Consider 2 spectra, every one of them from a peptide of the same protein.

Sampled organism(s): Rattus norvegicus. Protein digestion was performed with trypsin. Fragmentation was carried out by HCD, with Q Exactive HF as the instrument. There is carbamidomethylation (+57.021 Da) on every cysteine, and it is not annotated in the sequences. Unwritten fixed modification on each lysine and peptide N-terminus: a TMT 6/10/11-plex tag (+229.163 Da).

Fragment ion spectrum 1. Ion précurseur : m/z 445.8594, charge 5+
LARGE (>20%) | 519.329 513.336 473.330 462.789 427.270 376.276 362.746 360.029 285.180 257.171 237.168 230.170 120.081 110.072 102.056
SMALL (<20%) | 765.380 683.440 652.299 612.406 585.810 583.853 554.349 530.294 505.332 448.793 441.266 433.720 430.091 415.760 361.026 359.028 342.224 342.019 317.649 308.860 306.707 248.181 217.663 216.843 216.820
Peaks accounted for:
376.276,y1
513.336,y2
257.171,y2++
612.406,y3
306.707,y3++
683.440,y4
342.224,y4++
415.760,y5++
530.294,y7++
362.746,b2++
427.270,b3++
285.180,b3+++
462.789,b4++
308.860,b4+++
519.329,b5++
583.853,b6++
585.810,y8-H2O++
102.056,Imm-E
110.072,Imm-H
120.081,Imm-F
230.170,cleaved tag
Peptide candidates:
  KHEALENDFAVHK (0.99)

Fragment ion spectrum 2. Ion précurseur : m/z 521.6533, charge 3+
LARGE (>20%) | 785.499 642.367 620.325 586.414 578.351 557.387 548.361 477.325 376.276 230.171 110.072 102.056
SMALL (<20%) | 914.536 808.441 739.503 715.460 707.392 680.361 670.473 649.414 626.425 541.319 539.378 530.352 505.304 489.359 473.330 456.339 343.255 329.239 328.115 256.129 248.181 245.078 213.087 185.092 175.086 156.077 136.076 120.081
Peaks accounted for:
376.276,y1
477.325,y2
548.361,y3
649.414,y4
343.255,b1
456.339,b2
557.387,b3
670.473,b4
785.499,b5
914.536,b6
530.352,y3-H2O
539.378,b3-H2O
245.078,internal DE
102.056,Imm-E
230.171,cleaved tag
Peptide candidates:
  IITLDETATK (0.99)

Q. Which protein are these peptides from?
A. Spectrin alpha chain, erythrocytic 1 (Spta1, D4A678).